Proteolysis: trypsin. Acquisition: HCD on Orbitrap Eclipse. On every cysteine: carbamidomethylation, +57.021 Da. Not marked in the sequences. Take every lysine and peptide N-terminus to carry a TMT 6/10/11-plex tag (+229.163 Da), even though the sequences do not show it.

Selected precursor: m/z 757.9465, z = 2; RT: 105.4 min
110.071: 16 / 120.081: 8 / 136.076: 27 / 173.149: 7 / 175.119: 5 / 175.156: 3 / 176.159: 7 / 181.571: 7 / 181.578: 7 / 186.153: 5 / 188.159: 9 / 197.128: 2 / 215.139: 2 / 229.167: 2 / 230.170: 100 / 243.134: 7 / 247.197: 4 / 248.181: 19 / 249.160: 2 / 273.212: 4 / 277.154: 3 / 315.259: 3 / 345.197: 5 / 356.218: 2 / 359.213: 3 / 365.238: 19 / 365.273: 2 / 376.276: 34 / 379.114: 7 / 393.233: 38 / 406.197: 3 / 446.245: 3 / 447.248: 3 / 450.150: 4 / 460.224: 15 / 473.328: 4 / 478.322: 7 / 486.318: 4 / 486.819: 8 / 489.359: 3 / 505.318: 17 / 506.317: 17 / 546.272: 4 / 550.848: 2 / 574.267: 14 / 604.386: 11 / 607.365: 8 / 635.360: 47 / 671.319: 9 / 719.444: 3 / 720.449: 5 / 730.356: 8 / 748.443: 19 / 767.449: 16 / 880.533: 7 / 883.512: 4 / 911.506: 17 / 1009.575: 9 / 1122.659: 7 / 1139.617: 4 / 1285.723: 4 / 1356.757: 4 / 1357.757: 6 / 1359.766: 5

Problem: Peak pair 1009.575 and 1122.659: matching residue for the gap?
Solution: Observed difference: 113.084. Matching residue: leucine or isoleucine (L/I). Residue mass: 113.084.

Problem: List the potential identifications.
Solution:
1) YIEIYVQ[Deamidated]K	firm

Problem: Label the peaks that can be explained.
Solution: y(1) at 376.28, y(2) at 505.32, y(3) at 604.39, y(4) at 767.45, y(5) at 880.53, y(6) at 1009.58, y(7) at 1122.66, b(1) at 393.23, b(2) at 506.32, b(3) at 635.36, b(4) at 748.44, b(5) at 911.51, b(7) at 1139.62, a(1) at 365.24, a(2) at 478.32, a(3) at 607.37, a(4) at 720.45, a(5) at 883.51, internal-IE-CO at 215.14, internal-IE at 243.13, internal-IY-CO at 249.16, internal-IY at 277.15, internal-IEI at 356.22, internal-EIY at 406.20, imm Y at 136.08, cleaved tag at 230.17

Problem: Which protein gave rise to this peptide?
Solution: Clathrin heavy chain 1 (Cltc, Q68FD5), residues 799 to 806; the same sequence is also encoded elsewhere (other genes: 1).

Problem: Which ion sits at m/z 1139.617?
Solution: That peak, m/z 1139.617, is b(7): the first 7 residues (YIEIYVQ), charge 1+.